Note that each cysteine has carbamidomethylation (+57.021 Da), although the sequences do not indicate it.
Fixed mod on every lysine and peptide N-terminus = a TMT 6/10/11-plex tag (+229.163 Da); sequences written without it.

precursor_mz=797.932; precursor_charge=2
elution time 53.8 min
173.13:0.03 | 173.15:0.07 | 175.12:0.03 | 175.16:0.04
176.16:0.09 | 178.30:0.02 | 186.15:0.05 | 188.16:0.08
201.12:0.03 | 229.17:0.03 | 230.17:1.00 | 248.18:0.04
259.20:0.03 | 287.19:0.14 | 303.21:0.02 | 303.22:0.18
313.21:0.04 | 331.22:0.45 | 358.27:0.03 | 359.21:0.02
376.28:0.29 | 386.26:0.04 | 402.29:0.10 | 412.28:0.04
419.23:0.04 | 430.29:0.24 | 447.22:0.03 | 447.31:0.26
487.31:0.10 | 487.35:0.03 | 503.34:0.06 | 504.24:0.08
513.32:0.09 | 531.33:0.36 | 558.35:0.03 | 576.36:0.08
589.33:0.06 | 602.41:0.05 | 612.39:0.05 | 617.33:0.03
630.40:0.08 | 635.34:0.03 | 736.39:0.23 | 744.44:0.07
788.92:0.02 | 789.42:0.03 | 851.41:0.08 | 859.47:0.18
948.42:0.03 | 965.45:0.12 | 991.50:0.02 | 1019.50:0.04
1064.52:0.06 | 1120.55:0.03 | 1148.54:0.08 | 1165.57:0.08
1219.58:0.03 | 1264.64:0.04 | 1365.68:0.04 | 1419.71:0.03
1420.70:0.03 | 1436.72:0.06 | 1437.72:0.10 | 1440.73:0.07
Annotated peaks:
mz,ion
376.28,y1 +K
447.31,y2 +A
576.36,y3 +E
736.39,y4 +C
851.41,y5 +D
965.45,y6 +N
1064.52,y7 +V
1165.57,y8 +T
1264.64,y9 +V
331.22,b1 +T
430.29,b2 +V
531.33,b3 +T
630.40,b4 +V
744.44,b5 +N
859.47,b6 +D
1019.50,b7 +C
1148.54,b8 +E
1219.58,b9 +A
358.27,y1-H2O
558.35,y3-H2O
948.42,y6-NH3
412.28,b2-H2O
513.32,b3-H2O
612.39,b4-H2O
303.22,a1
402.29,a2
503.34,a3
602.41,a4
991.50,a7
1120.55,a8
788.92,precursor-H2O++
789.42,precursor-NH3++
173.13,internal VT-CO
201.12,internal VT
230.17,intact tag
Putative peptide: TVTVNDCEAK (99%)
PTMs: only the fixed ones
Calculated mass: 1593.8438 Da
Matched intensity: 76%
From protein: Sodium- and chloride-dependent GABA transporter 3 (Slc6a11, P31650)
Protein positions: 601-610
Species: Mus musculus
Neutral mass: 1593.849 Da
Residues whose order the peaks leave open: none

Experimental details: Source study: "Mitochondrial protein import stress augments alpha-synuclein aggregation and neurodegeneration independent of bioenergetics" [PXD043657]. Source organism: Mus musculus. Experimental condition: material: spinal cord, Triton X-100 insoluble fraction; extract: 0.5% Triton X-100 insoluble fraction. Digestion of the proteins employed trypsin. MS used: Orbitrap Fusion Lumos.